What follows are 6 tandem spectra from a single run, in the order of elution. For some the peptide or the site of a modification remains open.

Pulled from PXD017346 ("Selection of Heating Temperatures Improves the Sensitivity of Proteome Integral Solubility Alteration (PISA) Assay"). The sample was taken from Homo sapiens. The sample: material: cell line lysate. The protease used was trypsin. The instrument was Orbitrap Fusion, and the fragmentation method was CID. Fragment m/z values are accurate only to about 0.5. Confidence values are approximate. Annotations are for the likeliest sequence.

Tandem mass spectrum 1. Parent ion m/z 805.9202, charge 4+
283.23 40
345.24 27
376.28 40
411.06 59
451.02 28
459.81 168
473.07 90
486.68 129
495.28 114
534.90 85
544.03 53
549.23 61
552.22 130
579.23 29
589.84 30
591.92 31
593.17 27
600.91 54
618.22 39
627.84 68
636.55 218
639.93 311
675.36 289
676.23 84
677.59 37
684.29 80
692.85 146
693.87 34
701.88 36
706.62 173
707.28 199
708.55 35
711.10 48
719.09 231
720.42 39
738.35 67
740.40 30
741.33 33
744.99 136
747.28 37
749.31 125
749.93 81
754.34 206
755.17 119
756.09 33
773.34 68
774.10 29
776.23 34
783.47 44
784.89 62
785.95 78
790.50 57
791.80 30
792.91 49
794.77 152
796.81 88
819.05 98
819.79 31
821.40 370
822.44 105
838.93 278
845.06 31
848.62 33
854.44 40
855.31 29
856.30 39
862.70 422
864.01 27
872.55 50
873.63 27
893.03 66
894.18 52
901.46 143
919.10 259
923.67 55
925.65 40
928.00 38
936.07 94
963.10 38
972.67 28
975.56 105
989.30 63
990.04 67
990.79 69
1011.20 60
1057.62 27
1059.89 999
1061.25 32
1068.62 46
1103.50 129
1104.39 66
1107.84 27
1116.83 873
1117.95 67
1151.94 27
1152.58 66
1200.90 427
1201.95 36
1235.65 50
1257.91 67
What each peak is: {"y9^2": 534.90, "y11^2 +PI": 639.93, "y12^2 +A": 675.36, "y14^2 +AS": 754.34, "y15^2 +E": 819.05, "y17^2 +LS": 919.10, "y18^2 +I": 975.56, "y20^2 +PA": 1059.89, "y21^3 +N": 744.99, "y23^2 +PA": 1200.90, "y24^3 +N": 838.93, "b3 +[+229.1629]-TAF": 549.23, "b5 +SA": 707.28, "b6 +N": 821.40, "b7^2 +P": 459.81, "b8^2 +A": 495.28, "b9 +N": 1103.50, "b12^2 +PAI": 692.85, "b7-NH3": 901.46, "b4 or b11^2": 636.55, "y13^2 or y6": 719.09, "y16^2 or y25^3": 862.70, "y21^2 or b21-H2O^2": 1116.83, "b6 13C": 822.44, "b9 13C": 1104.39}
Peptide: [+229.1629]-TAFSANPANPAILSEASAPIPHDGNLYPR
Confidence: almost certain, 99%
Close rivals: none
Precursor error: +0.0 ppm | Share of listed intensity explained: 61% | Cleavages seen: 13 of 28 | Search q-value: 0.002 | Stretches of unproven order: T1-F3, S4-A5, P10-A11, L13-S14, A16-S17, P19-I20, P21-R29

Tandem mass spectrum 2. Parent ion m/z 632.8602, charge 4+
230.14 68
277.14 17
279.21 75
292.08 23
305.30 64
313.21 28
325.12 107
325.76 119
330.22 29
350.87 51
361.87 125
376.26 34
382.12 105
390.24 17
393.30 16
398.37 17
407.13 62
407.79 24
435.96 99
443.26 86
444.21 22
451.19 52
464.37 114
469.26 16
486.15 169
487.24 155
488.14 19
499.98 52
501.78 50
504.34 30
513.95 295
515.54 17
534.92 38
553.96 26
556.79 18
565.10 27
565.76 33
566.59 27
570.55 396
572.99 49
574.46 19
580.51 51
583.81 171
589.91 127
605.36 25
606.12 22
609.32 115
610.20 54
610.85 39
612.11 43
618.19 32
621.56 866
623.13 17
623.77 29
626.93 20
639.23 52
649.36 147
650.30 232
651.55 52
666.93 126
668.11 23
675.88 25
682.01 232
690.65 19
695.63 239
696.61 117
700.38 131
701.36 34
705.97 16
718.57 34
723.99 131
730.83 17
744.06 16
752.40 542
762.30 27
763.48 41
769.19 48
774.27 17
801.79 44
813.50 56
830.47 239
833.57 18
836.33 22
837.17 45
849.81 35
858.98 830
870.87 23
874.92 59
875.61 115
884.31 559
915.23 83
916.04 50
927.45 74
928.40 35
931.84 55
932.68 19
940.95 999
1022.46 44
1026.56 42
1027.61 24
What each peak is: nothing assigned
Peptide: no peptide assigned

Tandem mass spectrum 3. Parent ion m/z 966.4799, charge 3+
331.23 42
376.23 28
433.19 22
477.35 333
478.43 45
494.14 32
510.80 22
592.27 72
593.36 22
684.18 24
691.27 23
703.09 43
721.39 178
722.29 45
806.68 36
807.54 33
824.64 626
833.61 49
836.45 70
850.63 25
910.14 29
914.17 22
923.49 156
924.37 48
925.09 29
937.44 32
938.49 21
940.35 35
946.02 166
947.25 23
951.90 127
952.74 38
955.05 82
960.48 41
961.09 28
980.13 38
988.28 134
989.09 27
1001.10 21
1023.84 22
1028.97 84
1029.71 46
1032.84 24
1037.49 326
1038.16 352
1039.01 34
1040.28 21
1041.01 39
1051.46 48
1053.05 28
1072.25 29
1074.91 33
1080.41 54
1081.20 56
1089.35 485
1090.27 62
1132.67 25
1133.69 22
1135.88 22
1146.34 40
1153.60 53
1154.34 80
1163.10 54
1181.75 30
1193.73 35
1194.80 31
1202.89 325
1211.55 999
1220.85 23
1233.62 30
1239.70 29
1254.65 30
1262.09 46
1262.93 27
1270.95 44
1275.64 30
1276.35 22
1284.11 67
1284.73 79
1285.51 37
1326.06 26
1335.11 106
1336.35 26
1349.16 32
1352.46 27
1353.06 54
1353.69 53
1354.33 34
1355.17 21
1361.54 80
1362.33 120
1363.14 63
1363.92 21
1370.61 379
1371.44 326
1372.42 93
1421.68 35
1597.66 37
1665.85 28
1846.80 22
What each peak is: nothing assigned
Peptide: unassigned

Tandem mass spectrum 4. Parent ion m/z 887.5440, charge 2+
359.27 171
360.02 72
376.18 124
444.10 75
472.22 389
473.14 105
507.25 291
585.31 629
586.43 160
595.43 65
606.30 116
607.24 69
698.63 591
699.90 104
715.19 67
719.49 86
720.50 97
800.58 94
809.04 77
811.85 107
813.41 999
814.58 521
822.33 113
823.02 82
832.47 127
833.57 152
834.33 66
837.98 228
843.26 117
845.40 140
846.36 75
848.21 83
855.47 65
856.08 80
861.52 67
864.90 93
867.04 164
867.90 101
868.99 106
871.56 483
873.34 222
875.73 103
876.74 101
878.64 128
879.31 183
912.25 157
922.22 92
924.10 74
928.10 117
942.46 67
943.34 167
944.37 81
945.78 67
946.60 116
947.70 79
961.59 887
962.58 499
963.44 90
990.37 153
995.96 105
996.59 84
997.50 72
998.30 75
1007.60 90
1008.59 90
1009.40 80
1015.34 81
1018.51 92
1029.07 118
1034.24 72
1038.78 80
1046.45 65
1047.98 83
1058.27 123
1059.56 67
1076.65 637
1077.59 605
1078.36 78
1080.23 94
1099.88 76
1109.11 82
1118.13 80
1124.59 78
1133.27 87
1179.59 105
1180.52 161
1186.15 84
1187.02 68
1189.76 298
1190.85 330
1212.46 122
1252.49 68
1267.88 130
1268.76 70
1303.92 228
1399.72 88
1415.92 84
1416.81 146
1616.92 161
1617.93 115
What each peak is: {"y1 +K[+229.1629]": 376.18, "y2 +M": 507.25, "y3 +V": 606.30, "y4 +L": 719.49, "y5 +I": 832.47, "y6 +E": 961.59, "y7 +N[+0.9840]": 1076.65, "y8 +I": 1189.76, "y8^2": 595.43, "y10 +LI": 1415.92, "b1 +[+229.1629]-E": 359.27, "b2 +L": 472.22, "b3 +I": 585.31, "b4 +I": 698.63, "b5 +N[+0.9840]": 813.41, "b6 +E": 942.46, "b9 +ILV": 1267.88, "y7-NH3": 1059.56, "b7-NH3": 1038.78, "a2": 444.10, "precursor-H2O^2": 878.64, "b2 13C": 473.14, "b3 13C": 586.43, "b5 13C": 814.58, "y6 13C": 962.58, "b9 13C": 1268.76}
Peptide: [+229.1629]-ELIIN[+0.9840]EILVMK[+229.1629]
Confidence: almost certain, 99%
Close rivals: none
Precursor error: +0.4 ppm | Share of listed intensity explained: 46% | Cleavages seen: 10 of 10 | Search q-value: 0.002 | Stretches of unproven order: none

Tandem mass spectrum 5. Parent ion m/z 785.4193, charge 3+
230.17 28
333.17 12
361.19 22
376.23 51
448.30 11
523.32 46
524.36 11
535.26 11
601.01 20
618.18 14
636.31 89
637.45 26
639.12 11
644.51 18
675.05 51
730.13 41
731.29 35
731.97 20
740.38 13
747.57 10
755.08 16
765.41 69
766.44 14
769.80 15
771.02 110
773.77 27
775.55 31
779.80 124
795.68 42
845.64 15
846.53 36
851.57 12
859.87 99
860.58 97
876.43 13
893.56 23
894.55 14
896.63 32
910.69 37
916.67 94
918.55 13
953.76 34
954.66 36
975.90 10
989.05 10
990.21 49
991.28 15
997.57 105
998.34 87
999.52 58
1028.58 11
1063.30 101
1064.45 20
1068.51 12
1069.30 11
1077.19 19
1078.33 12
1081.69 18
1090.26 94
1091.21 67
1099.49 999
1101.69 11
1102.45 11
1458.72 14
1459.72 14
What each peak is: {"y1 +K[+229.1629]": 376.23, "y2 +F": 523.32, "y7": 1099.49, "y8^2 +T": 601.01, "y11^2 +GNS": 730.13, "y14^2 +TFI": 910.69, "y16^2 +SS": 997.57, "b1 +[+229.1629]-M": 361.19, "b6": 896.63, "b15^2": 916.67, "b16^2 +F": 990.21, "b5-H2O": 765.41, "b13-H2O^2": 775.55, "y3 or b4": 636.31, "b14^2 or y13^2": 859.87, "precursor-H2O^3": 779.80, "y2 13C": 524.36, "b5-H2O 13C": 766.44}
Peptide: [+229.1629]-MSSTFIGNSTAIQELFK[+229.1629] and a sodium ion in place of a proton (+21.982 Da), position not fixed by the fragments
Confidence: highly likely, 90%
Close rivals: none

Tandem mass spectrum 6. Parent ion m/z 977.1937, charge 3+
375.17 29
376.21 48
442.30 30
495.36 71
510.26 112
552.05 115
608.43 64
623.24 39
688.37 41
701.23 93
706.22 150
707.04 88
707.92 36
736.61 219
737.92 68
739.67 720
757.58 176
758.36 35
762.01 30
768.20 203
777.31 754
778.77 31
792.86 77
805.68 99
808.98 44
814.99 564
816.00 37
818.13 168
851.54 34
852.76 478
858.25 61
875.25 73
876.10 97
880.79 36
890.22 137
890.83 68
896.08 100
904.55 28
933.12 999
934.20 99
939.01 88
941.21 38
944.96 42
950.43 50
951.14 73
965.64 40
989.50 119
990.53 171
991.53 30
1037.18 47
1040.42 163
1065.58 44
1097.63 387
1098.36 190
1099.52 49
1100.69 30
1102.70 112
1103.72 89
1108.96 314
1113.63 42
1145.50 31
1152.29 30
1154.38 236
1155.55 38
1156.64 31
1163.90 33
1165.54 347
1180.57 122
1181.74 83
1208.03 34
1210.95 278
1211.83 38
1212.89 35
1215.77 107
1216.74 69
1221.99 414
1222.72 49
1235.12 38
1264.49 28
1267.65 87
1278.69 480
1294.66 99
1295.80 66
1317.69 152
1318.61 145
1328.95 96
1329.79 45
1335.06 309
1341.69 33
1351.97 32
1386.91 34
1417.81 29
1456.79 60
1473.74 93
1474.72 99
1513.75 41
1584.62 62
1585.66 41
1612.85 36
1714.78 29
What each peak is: nothing assigned
Peptide: unassigned